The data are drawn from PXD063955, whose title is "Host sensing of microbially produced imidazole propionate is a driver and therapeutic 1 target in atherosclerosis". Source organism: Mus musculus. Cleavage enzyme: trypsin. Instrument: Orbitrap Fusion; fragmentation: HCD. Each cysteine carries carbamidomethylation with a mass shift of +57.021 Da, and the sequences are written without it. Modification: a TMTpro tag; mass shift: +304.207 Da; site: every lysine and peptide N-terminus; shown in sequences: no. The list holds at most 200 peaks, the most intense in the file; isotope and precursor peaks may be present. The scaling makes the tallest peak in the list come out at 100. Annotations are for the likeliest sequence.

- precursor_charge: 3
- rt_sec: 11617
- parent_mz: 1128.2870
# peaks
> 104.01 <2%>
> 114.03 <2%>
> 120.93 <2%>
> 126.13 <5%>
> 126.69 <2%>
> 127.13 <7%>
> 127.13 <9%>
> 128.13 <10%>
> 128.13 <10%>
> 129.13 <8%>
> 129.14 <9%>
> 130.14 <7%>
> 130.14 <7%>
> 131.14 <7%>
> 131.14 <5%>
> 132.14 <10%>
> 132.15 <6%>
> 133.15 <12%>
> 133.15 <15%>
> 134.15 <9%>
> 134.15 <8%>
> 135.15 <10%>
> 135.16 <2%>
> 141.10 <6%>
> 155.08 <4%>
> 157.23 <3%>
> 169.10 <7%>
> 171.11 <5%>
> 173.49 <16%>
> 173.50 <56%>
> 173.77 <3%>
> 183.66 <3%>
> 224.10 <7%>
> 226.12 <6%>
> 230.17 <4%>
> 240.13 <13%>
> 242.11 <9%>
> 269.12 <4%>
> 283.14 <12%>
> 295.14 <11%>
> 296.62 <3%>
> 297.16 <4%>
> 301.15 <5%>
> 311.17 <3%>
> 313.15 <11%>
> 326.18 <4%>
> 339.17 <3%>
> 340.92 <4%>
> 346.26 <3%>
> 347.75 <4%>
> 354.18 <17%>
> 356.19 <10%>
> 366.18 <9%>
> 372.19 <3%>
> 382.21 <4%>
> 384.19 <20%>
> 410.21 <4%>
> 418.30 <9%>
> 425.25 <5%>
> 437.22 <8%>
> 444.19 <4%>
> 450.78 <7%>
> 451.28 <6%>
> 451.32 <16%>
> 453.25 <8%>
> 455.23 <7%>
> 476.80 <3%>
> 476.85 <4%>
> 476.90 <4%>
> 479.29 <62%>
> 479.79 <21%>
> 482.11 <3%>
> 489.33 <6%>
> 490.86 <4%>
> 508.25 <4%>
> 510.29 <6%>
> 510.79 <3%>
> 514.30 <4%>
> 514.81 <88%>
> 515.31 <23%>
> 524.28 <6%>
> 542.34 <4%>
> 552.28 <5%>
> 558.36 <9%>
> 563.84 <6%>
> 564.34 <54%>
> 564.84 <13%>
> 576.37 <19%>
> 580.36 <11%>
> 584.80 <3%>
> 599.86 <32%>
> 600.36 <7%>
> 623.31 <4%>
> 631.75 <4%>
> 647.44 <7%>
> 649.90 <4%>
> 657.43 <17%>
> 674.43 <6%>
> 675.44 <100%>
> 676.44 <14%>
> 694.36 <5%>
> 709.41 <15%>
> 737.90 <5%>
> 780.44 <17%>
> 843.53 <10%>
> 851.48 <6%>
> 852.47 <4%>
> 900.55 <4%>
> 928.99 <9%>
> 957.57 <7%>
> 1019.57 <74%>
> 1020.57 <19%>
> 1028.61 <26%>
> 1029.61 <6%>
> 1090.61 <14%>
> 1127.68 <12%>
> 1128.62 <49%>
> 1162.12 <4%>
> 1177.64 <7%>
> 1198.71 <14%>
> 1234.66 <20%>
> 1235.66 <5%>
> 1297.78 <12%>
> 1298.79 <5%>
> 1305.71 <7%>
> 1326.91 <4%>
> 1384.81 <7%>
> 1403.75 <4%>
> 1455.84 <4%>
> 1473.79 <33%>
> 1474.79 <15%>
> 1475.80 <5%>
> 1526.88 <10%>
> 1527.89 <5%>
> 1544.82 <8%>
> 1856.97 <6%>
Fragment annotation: 451.32 [y1]; 580.36 [y2]; 709.41 [y3]; 780.44 [y4]; 851.48 [y5]; 1019.57 [y7]; 510.29 [y7²⁺]; 1090.61 [y8]; 1177.64 [y9]; 1234.66 [y10]; 1305.71 [y11]; 1473.79 [y13]; 1544.82 [y14]; 1856.97 [y18]; 928.99 [y18²⁺]; 418.30 [b1]; 489.33 [b2]; 576.37 [b3]; 675.44 [b4]; 843.53 [b6]; 900.55 [b7]; 957.57 [b8]; 1028.61 [b9]; 1198.71 [b11]; 1297.78 [b12]; 1384.81 [b13]; 1455.84 [b14]; 1526.88 [b15]; 382.21 [y4-NH3²⁺]; 453.25 [y6-NH3²⁺]; 558.36 [b3-H2O]; 657.43 [b4-H2O]; 647.44 [a4]; 141.10 [internal-PA-CO]; 155.08 [internal-PG]; 169.10 [internal-PA]; 171.11 [internal-AV]; 224.10 [internal-PGS-H2O]; 226.12 [internal-PAG]; 240.13 [internal-AAP]; 242.11 [internal-PGS]; 283.14 [internal-PAGG]; 297.16 [internal-AAPG]; 311.17 [internal-AAPA]; 313.15 [internal-APGS]; 354.18 [internal-PAGGA]; 384.19 [internal-PGSAA]; 455.23 [internal-PAAGSA]; 126.13 [reporter ion]; 127.13 [reporter ion]; 127.13 [reporter ion]; 128.13 [reporter ion]; 128.13 [reporter ion]; 129.13 [reporter ion]; 129.14 [reporter ion]; 130.14 [reporter ion]; 130.14 [reporter ion]; 131.14 [reporter ion]; 131.14 [reporter ion]; 132.14 [reporter ion]; 132.15 [reporter ion]; 133.15 [reporter ion]; 133.15 [reporter ion]; 134.15 [reporter ion]; 134.15 [reporter ion]; 135.15 [reporter ion]; 135.16 [reporter ion]; 510.79 [y7²⁺ iso1]; 676.44 [b4 iso1]; 1020.57 [y7 iso1]; 1029.61 [b9 iso1]; 1235.66 [y10 iso1]; 1298.79 [b12 iso1]; 1474.79 [y13 iso1]; 1527.89 [b15 iso1]
Rank 1: LASVPAGGAVAVSAAPGSAAPAAGSAPAAAEEK (high)
Molecular formula: C135[13C]14H246N36[15N]4O48
Error: +0.1 ppm
Intensity explained: 58%
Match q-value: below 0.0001
Measured neutral mass: 3381.839 Da
Residues the ladder does not order: P5-A6, V10-A11, P16-A19, P21-A22, P27-A28